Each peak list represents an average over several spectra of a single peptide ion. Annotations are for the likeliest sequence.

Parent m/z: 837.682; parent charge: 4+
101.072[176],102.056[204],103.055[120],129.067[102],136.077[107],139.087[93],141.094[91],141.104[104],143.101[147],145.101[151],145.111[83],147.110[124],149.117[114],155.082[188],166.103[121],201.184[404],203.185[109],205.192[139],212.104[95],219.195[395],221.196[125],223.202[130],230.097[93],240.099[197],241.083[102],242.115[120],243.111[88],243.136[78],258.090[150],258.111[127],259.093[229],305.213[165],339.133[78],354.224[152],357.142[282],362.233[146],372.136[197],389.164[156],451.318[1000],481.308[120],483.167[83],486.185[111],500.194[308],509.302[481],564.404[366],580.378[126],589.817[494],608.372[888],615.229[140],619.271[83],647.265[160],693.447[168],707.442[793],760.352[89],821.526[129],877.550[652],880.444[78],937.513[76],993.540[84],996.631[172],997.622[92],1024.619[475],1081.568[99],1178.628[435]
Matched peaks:
451.318 → y1 +K[iTRAQ8plex]
564.404 → y2 +I
693.447 → y3 +E
937.513 → y5 +DE
1081.568 → y7 +GS
1178.628 → y8 +P
589.817 → y8^2
362.233 → b1 +[iTRAQ8plex]-G
509.302 → b2 +F
608.372 → b3 +V
707.442 → b4 +V
877.550 → b6 +LG
1024.619 → b7 +F
481.308 → a2
580.378 → a3
996.631 → a7
155.082 → internal-PG
230.097 → internal-PC[Carbamidomethyl]-CO
240.099 → internal-EQ-H2O
241.083 → internal-EE-H2O
242.115 → internal-PGS
243.111 → internal-NQ
243.136 → internal-LE
258.090 → internal-PC[Carbamidomethyl]
258.111 → internal-EQ
259.093 → internal-EE
357.142 → internal-PGSD
372.136 → internal-PC[Carbamidomethyl]N
486.185 → internal-PGSDE
500.194 → internal-PC[Carbamidomethyl]NQ
615.229 → internal-PGSDEE
647.265 → internal-PC[Carbamidomethyl]NQF
760.352 → internal-PC[Carbamidomethyl]NQFL
101.072 → Q immonium
102.056 → E immonium
305.213 → tag ion
997.622 → a7 iso1
Call: [iTRAQ8plex]-GFVVLGFPC[Carbamidomethyl]NQFLEQEPGSDEEIK[iTRAQ8plex]
Match probability: 0.99
PTMs: an iTRAQ 8-plex tag on the N-terminus, carbamidomethylation on C9 and an iTRAQ 8-plex tag on K24; Chemical formula: C137[13C]14H231N35[15N]2O46S; Explained intensity: 73%; Residues whose order the peaks leave open: L5-G6, P8-E16, G18-S19, D20-E21

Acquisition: Taxon: Escherichia coli. The fragmentation method was HCD.